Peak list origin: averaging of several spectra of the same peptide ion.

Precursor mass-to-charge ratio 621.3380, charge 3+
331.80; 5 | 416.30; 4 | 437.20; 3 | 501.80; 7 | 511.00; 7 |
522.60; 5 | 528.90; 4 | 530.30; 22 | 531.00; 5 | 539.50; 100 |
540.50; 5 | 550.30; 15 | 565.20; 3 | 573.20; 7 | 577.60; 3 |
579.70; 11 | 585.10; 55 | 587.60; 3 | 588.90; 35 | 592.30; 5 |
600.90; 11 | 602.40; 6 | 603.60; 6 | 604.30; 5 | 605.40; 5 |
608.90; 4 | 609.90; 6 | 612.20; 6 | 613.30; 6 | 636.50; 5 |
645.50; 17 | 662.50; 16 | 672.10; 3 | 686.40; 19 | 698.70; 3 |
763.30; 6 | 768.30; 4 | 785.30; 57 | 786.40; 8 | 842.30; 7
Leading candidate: LAFQLLVGPC(cam)TPVQYR
Match probability: 0.99
Other contenders: none close
Mods: carbamidomethylation on C10 | Formula: C86H136N22O22S | Explained intensity: 66% | Source protein: Flavin-containing monooxygenase 5 (Fmo5, Q8K4C0) | Position in protein: 459-474 | Species: Rattus norvegicus | Order not shown by the fragments: L1-L5, P9-C10, V13-R16
Matched peaks: y9-H2O++ 530.30, y9++ 539.50, b10++ 550.30, y4 565.20, b5 573.20, y10-H2O++ 579.70, y10++ 588.90, b11++ 600.90, y11++ 645.50, y5 662.50, b6 686.40, y6 763.30, b7 785.30, b7 isotope 786.40, b8 842.30

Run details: Origin (species): Rattus norvegicus. Ions fragmented via CID. The fragment scans are low resolution (about ±0.5 m/z).